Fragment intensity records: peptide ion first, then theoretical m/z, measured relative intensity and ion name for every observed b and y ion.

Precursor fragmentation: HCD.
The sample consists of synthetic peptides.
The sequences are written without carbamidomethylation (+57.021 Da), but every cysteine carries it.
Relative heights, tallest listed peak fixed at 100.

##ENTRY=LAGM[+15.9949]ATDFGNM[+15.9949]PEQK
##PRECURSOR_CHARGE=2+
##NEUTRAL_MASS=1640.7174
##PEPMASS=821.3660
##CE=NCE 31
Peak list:
    501.267(100) "y4"
    819.367(46) "y7"
    1182.510(40) "y10"
    242.150(37) "b3"
    1081.462(34) "y9"
    966.435(33) "y8"
    389.185(32) "b4"
    1253.547(26) "y11"
    275.171(18) "y2"
    185.128(18) "b2"
    147.113(16) "y1"
    648.302(13) "y5"
    460.222(12) "b5"
    762.345(10) "y6"
    676.297(9) "b7"
    561.270(7) "b6"
    729.305(5) "y13++"
    1141.465(4) "b11"
    1457.604(4) "y13"
    404.214(4) "y3"
    823.365(3) "b8"
    483.721(2) "y8++"

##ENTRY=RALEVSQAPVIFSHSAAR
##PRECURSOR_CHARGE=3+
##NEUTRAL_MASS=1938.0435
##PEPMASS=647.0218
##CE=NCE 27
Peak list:
    855.468(100) "b8"
    542.799(86) "y10++"
    775.385(81) "y7"
    1084.590(60) "y10"
    628.316(54) "y6"
    1051.589(50) "b10"
    428.238(46) "b8++"
    888.469(44) "y8"
    856.460(38) "y16++"
    578.317(34) "y11++"
    569.341(33) "b5"
    175.119(29) "y1"
    444.738(27) "y8++"
    476.764(25) "b9++"
    526.298(22) "b10++"
    784.431(22) "b7"
    1164.674(16) "b11"
    642.346(16) "y12++"
    494.272(15) "y9++"

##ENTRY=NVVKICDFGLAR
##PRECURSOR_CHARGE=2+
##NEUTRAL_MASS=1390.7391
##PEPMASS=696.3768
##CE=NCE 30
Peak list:
    951.472(100) "y8"
    1079.567(85) "y9"
    214.119(81) "b2"
    838.388(72) "y7"
    589.821(65) "y10++"
    540.287(57) "y9++"
    1178.635(47) "y10"
    563.330(43) "y5"
    313.187(42) "b3"
    554.366(19) "b5"
    678.357(15) "y6"
    175.119(9) "y1"
    829.424(9) "b7"
    639.355(6) "y11++"
    416.262(3) "y4"
    1033.514(3) "b9"
    246.156(2) "y2"
    441.282(2) "b4"

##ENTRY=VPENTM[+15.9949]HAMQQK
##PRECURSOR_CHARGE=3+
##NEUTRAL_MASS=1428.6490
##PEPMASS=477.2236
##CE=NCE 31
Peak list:
    665.798(100) "y11++"
    617.271(62) "y10++"
    552.750(48) "y9++"
    605.308(47) "y5"
    534.270(39) "y4"
    742.366(27) "y6"
    147.113(22) "y1"
    275.171(14) "y2"
    371.687(11) "y6++"
    495.728(10) "y8++"
    403.230(9) "y3"
    197.128(8) "b2"
    889.402(7) "y7"
    990.450(6) "y8"
    1104.492(6) "y9"
    413.182(5) "b7++"
    445.205(4) "y7++"
    578.250(4) "b10++"
    514.220(4) "b9++"
    448.700(3) "b8++"
    1233.535(2) "y10"
    440.214(2) "b4"

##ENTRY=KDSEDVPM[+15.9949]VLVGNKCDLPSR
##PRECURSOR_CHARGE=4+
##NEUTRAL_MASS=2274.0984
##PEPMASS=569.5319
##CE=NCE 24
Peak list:
    573.290(100) "y10++"
    534.609(82) "y14+++"
    629.832(68) "y11++"
    523.756(52) "y9++"
    679.366(35) "y12++"
    674.299(33) "b6"
    459.697(29) "b8++"
    509.232(19) "b9++"
    359.204(18) "y3"
    918.387(16) "b8"
    565.774(16) "b10++"
    460.204(14) "b4"
    495.245(13) "y8++"
    386.180(10) "b7++"
    1017.456(10) "b9"
    472.288(7) "y4"
    747.345(6) "y6"
    420.224(5) "y11+++"
    902.416(4) "b16++"
    752.884(4) "y13++"
    587.315(4) "y5"
    615.308(4) "b11++"
    575.231(4) "b5"
    801.411(3) "y14++"
    771.352(3) "b7"
    180.106(2) "y3++"
    438.224(2) "y7++"
    382.529(2) "y10+++"
    453.247(2) "y12+++"
    374.176(2) "y6++"
    337.653(2) "b6++"
    1130.540(2) "b10"
    175.119(1) "y1"
    1046.505(1) "y9"
    502.259(1) "y13+++"
    262.151(1) "y2"
    875.440(1) "y7"
    236.648(1) "y4++"
    643.818(1) "b12++"
    244.129(1) "b2"

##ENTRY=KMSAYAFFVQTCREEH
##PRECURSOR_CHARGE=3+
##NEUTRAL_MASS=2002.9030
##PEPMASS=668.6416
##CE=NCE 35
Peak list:
    156.077(100) "y1"
    959.400(68) "y7"
    831.341(47) "y6"
    1058.468(41) "y8"
    1205.537(33) "y9"
    799.381(32) "b7"
    652.312(22) "b6"
    730.294(20) "y5"
    260.143(15) "b2"
    946.449(14) "b8"
    676.806(13) "y10++"
    1352.605(12) "y10"
    712.325(12) "y11++"
    603.272(12) "y9++"
    872.891(10) "y14++"
    570.263(9) "y4"
    285.119(9) "y2"
    529.738(9) "y8++"
    1423.642(7) "y11"
    480.204(7) "y7++"
    581.275(6) "b5"
    938.411(6) "y15++"
    793.856(6) "y12++"
    418.212(5) "b4"
    416.174(5) "y6++"
    829.375(4) "y13++"
    347.175(4) "b3"
    1045.518(3) "b9"
    414.162(3) "y3"
    400.194(2) "b7++"

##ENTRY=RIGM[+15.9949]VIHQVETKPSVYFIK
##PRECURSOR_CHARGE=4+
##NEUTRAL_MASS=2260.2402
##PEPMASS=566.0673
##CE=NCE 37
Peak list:
    476.263(100) "b8++"
    147.113(76) "y1"
    853.482(70) "y7"
    686.402(55) "b6"
    756.429(50) "y6"
    525.797(44) "b9++"
    573.318(42) "b5"
    412.234(39) "b7++"
    427.245(38) "y7++"
    823.461(38) "b7"
    590.319(33) "b10++"
    570.329(28) "y4"
    474.249(27) "b4"
    260.197(26) "y2"
    407.265(22) "y3"
    669.397(17) "y5"
    327.214(11) "b3"
    640.843(10) "b11++"
    237.628(10) "b4++"
    704.890(9) "b12++"
    1050.588(5) "b9"
    1179.630(5) "b10"